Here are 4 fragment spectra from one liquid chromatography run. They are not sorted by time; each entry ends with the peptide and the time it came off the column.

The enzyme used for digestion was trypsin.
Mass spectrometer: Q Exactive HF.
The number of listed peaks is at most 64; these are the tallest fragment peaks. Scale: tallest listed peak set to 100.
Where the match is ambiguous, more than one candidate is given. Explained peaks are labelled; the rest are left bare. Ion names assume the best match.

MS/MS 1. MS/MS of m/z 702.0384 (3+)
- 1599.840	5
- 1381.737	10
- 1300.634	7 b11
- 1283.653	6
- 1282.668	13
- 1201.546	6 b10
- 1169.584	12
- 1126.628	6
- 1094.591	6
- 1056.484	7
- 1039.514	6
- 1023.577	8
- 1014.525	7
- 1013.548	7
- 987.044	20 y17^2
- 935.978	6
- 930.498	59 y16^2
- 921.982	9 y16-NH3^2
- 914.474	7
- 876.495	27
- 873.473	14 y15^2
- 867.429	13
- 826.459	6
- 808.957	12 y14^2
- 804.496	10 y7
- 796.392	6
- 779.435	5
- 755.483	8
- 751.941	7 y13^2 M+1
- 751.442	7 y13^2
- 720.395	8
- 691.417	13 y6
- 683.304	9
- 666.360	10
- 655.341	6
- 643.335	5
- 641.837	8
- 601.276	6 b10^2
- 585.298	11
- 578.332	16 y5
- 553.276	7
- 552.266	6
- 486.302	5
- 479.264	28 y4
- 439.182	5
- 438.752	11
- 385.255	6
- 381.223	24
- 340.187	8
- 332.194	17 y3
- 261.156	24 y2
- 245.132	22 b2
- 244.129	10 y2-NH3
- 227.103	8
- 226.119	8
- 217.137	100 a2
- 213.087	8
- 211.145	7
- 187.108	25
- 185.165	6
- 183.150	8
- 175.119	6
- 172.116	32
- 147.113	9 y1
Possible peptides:
  MLNEDELREAVLLVFANK, 0.99
Eluted at 62.4 min

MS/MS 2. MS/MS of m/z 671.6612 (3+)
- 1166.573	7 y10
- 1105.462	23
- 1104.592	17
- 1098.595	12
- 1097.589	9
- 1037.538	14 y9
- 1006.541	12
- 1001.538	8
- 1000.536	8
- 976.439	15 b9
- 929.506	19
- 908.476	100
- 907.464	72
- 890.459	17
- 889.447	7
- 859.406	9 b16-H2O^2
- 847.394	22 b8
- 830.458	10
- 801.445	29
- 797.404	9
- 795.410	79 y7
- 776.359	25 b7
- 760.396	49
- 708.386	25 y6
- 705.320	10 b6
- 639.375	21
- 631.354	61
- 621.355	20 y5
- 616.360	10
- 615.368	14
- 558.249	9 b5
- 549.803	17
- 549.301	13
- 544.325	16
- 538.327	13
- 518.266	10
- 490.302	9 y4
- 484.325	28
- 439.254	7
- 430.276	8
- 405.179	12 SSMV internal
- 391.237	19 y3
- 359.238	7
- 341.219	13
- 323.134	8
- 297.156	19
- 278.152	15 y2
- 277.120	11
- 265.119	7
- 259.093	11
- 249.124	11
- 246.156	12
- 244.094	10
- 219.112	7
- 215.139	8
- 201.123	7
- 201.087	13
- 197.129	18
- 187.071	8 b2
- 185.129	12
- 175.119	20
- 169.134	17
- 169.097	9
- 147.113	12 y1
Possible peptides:
  GEDKQFAAEEISSMVLMK, 0.99
Likely co-fragmented peptide: VPVLETPDGPVFESNAIAR, 3+, precursor 671.02. Ions: y1 175.119, b2 197.129, y2 246.156, y3 359.238, y4 430.276, b5 538.327, y6 631.354, b6 639.375, y7 760.396, y8 907.464, b9 908.476, b11 1104.592
Eluted at 56.1 min

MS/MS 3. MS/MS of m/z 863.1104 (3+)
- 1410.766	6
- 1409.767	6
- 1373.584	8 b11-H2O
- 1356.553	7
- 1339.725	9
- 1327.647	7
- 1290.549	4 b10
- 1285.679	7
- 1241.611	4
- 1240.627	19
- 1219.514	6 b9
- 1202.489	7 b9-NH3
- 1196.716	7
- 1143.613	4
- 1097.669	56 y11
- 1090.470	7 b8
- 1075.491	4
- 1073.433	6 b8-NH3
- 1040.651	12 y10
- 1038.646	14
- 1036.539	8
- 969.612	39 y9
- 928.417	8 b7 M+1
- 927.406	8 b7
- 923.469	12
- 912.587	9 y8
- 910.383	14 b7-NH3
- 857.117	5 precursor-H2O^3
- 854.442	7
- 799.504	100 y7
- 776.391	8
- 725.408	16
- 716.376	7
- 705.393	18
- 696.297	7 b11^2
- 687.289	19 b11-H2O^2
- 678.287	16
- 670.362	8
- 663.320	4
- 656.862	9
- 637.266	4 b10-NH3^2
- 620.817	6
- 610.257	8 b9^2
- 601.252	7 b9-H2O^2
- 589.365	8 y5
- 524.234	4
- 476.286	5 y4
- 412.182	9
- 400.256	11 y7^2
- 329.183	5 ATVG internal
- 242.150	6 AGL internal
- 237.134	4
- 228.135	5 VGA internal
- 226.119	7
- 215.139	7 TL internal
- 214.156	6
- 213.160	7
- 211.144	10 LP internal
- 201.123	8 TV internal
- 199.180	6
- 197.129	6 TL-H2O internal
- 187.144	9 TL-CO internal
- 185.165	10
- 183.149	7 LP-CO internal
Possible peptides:
  QSYTHYFYEATVGAGLPIISTLR, 0.99
Eluted at 59.5 min

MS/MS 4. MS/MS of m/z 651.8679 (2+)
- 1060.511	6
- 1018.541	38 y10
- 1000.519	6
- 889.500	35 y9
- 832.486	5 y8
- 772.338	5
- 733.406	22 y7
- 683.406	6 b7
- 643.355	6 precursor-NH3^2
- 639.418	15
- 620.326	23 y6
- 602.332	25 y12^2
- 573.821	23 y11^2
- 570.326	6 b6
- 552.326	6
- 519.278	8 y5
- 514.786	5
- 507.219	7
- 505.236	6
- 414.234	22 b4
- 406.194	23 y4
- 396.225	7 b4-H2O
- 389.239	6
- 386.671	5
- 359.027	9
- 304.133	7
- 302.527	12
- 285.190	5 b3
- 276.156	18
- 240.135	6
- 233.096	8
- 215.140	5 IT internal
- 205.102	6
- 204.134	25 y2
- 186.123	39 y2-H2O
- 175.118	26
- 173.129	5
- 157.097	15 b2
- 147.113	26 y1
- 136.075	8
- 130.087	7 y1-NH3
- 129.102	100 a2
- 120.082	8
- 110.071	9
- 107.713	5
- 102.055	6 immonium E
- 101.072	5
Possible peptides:
  VGKEGVITISDGK, 0.99
Eluted at 25.0 min